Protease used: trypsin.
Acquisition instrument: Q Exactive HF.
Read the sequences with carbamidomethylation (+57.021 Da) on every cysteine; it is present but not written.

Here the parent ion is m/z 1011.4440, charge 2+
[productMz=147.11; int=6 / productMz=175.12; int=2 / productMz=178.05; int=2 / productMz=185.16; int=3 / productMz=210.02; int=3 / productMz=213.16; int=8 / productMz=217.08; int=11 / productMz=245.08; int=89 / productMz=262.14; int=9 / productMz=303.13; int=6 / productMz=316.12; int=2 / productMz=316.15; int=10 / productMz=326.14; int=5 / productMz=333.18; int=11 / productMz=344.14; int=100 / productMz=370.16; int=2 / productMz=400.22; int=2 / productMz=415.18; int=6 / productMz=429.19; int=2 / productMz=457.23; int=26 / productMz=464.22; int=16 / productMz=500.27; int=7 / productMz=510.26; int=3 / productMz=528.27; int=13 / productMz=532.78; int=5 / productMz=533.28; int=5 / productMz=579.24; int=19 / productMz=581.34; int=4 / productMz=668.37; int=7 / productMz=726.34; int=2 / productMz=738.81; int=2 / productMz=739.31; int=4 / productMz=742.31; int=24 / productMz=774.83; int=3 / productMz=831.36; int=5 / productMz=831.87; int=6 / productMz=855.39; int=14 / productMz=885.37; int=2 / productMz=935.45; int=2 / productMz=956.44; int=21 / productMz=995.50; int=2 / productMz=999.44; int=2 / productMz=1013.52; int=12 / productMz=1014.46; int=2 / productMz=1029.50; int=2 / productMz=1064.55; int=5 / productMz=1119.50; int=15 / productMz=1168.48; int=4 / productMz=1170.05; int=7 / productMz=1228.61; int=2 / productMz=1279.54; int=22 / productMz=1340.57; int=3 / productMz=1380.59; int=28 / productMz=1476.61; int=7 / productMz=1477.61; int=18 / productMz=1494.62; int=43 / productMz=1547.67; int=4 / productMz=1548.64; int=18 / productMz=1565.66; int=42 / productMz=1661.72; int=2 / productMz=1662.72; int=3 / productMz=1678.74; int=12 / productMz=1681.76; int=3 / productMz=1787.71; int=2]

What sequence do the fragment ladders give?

A neutral mass of 2020.873 Da follows from the precursor at m/z 1011.4440 with charge 2+.

y ions, from the C-terminus, starting at water plus a proton (19.018):
y1 147.11: +128.09 = K
y2 262.14: +115.03 = D
y3 333.18: +71.04 = A
y4 464.22: +131.04 = M
y5 579.24: +115.02 = D
y6 742.31: +163.07 = Y
y7 855.39: +113.08 = L/I
y8 956.44: +101.05 = T
y9 1119.50: +163.06 = Y
y10 1279.54: +160.04 = C(+57.02)
y11 1380.59: +101.05 = T
y12 1494.62: +114.03 = N
y13 1565.66: +71.04 = A
y14 1678.74: +113.08 = L/I
The gap from the last y ion to the whole peptide (MH+) is 343.14, which corresponds to residues not identified by this step

From the N-terminus, the b series, with one proton (1.007) as its origin:
b2 245.08: +244.07 = possibly D + E, or M(+15.99) + P
b3 344.14: +99.06 = V
b4 457.23: +113.09 = L/I
b5 528.27: +71.04 = A

Reading, N- to C-terminus: (244.07 Da)VLANTCYTLYDMADK (unresolved stretches are given as masses). Mass does not tell L from I, so L stands for either.

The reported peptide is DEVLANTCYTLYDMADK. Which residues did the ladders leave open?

244.07 Da is DE, whose residues add up to 244.070.
Total: 2020.876 Da calculated, 2020.873 Da from the precursor.

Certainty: 99%
Peak assignments: 147.11 [y1], 262.14 [y2], 333.18 [y3], 464.22 [y4], 579.24 [y5], 742.31 [y6], 855.39 [y7], 956.44 [y8], 1119.50 [y9], 1279.54 [y10], 1380.59 [y11], 1494.62 [y12], 1565.66 [y13], 1678.74 [y14], 245.08 [b2], 344.14 [b3], 457.23 [b4], 528.27 [b5], 1476.61 [y12-H2O], 738.81 [y12-H2O^2+], 739.31 [y12-NH3^2+], 1548.64 [y13-NH3], 774.83 [y13-NH3^2+], 1661.72 [y14-NH3], 831.36 [y14-NH3^2+], 326.14 [b3-H2O], 510.26 [b5-H2O], 885.37 [b8-H2O], 217.08 [a2], 316.15 [a3], 500.27 [a5], 185.16 [int. VL-CO], 213.16 [int. VL], 400.22 [int. LANT], 831.87 [y14-NH3^2+ isotope], 1662.72 [y14-NH3 isotope]